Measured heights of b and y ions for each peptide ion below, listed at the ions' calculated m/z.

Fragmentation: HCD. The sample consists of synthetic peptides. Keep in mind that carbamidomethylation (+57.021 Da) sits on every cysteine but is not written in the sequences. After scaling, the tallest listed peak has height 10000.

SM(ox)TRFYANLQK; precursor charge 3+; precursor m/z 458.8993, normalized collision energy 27
570.812: 10000 [y9 2+]
573.336: 3179 [y5]
502.298: 2114 [y4]
644.329: 2069 [y10 2+]
147.113: 1467 [y1]
639.292: 1151 [b5]
235.075: 978 [b2]
388.255: 905 [y3]
275.171: 789 [y2]
492.223: 751 [b4]
520.288: 728 [y8 2+]
736.399: 626 [y6]
802.355: 615 [b6]
987.435: 602 [b8]
246.615: 477 [b4 2+]
494.221: 445 [b8 2+]
873.392: 435 [b7]
401.681: 374 [b6 2+]
883.467: 315 [y7]
437.200: 299 [b7 2+]
320.150: 275 [b5 2+]
550.763: 233 [b9 2+]
1100.519: 144 [b9]
287.171: 137 [y5 2+]
368.703: 110 [y6 2+]
251.653: 86 [y4 2+]
336.122: 72 [b3]
442.237: 67 [y7 2+]
614.793: 28 [b10 2+]
194.631: 20 [y3 2+]

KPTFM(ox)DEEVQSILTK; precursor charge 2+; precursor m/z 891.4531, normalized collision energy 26
827.406: 10000 [y14 2+]
248.160: 8447 [y2]
361.245: 6914 [y3]
226.155: 4468 [b2]
1534.746: 4294 [b13]
689.419: 3938 [y6]
818.400: 3931 [b14 2+]
1556.751: 3899 [y13]
1308.635: 3491 [y11]
736.333: 2761 [b6]
711.334: 2749 [b12 2+]
654.792: 2683 [b11 2+]
1455.704: 2659 [y12]
1221.546: 2576 [b10]
621.307: 2568 [b5]
1421.662: 2559 [b12]
474.329: 2223 [y4]

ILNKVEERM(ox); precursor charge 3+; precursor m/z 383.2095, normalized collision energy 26
517.769: 10000 [y8 2+]
461.227: 6133 [y7 2+]
679.308: 3284 [y5]
580.240: 2388 [y4]
404.205: 1755 [y6 2+]
807.403: 720 [y6]
451.197: 693 [y3]
227.175: 479 [b2]
322.154: 179 [y2]
166.053: 111 [y1]
921.446: 92 [y7]
341.218: 32 [b3]
340.158: 20 [y5 2+]

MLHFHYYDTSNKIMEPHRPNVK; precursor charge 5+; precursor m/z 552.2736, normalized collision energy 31
424.248: 10000 [y7 2+]
554.290: 6670 [y9 2+]
147.113: 4319 [y1]
610.832: 4316 [y10 2+]
550.963: 2864 [y14 3+]
847.490: 2744 [y7]
666.318: 2278 [b5]
589.305: 1992 [y15 3+]
382.191: 1906 [b3]
698.014: 1807 [y17 3+]
643.660: 1683 [y16 3+]
245.132: 1543 [b2]
883.454: 1299 [y15 2+]
457.277: 1235 [y4]
674.880: 1107 [y11 2+]
333.663: 1084 [b5 2+]
529.259: 1055 [b4]
450.255: 908 [y11 3+]
743.701: 859 [y18 3+]
792.723: 817 [y19 3+]
976.532: 801 [y8]
488.770: 793 [y8 2+]
415.194: 790 [b6 2+]
775.417: 790 [y13 2+]
375.722: 679 [y6 2+]
594.609: 632 [b14 3+]
488.270: 632 [y12 3+]

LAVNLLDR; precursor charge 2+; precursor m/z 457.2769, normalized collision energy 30
630.357: 10000 [y5]
729.425: 9961 [y6]
185.128: 7803 [b2]
800.462: 6211 [y7]
516.314: 3667 [y4]
403.230: 2913 [y3]
175.119: 2264 [y1]
284.197: 1234 [b3]
290.146: 791 [y2]
365.216: 726 [y6 2+]
398.240: 415 [b4]
400.735: 409 [y7 2+]
511.324: 398 [b5]

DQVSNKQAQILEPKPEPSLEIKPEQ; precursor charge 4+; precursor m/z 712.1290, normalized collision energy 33
244.093: 10000 [b2]
373.172: 8359 [y3]
501.267: 2681 [y4]
746.406: 2524 [y13 2+]
147.076: 2341 [y1]
697.880: 2050 [y12 2+]
614.351: 1970 [y5]
743.393: 1560 [y6]
343.161: 1469 [b3]
520.785: 1315 [y9 2+]
867.470: 1119 [y15 2+]
1040.562: 1049 [y9]
500.246: 920 [b9 2+]
633.832: 856 [y11 2+]
999.485: 837 [b9]
871.427: 762 [b8]
800.390: 760 [b7]
1266.658: 756 [y11]
436.217: 681 [b8 2+]
556.788: 618 [b10 2+]
995.516: 588 [b18 2+]
856.477: 540 [y7]
725.395: 492 [y19 3+]
276.119: 455 [y2]
835.118: 453 [y22 3+]
672.331: 400 [b6]
868.141: 392 [y23 3+]
924.012: 385 [y16 2+]
943.509: 363 [y8]
1023.560: 349 [y18 2+]
400.698: 349 [b7 2+]
810.928: 331 [y14 2+]
1112.569: 283 [b10]
857.466: 269 [b23 3+]
726.378: 264 [b13 2+]
988.041: 257 [y17 2+]
430.193: 250 [b4]
903.473: 231 [b16 2+]
1354.696: 184 [b12]
1087.589: 164 [y19 2+]
768.093: 160 [y20 3+]
1491.805: 108 [y13]
372.200: 76 [y6 2+]